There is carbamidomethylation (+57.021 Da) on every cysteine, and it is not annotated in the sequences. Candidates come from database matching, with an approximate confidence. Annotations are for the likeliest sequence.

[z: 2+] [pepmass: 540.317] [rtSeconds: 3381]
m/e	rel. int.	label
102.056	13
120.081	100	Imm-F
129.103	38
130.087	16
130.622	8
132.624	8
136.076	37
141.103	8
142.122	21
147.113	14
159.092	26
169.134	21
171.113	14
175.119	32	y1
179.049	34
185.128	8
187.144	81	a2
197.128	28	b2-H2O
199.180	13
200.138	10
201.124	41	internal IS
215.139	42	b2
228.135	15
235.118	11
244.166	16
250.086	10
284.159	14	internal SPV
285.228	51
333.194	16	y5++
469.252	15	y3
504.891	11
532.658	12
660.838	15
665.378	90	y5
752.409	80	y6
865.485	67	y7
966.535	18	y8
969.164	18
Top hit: LTISPVFFR - 0.99
PTMs: none
Elemental formula: C53H82N12O12
Theoretical neutral mass: 1078.6175 Da
Intensity explained: 58%
Bonds covered: 6 of 8
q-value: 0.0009
Observed mass: 1078.619 Da
Stretches of unproven order: P5-V6

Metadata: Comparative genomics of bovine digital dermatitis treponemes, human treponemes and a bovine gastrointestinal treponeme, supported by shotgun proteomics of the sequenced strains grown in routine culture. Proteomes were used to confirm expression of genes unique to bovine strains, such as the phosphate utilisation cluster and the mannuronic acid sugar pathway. Digestion protease: trypsin. The mass spectrometer was Q Exactive.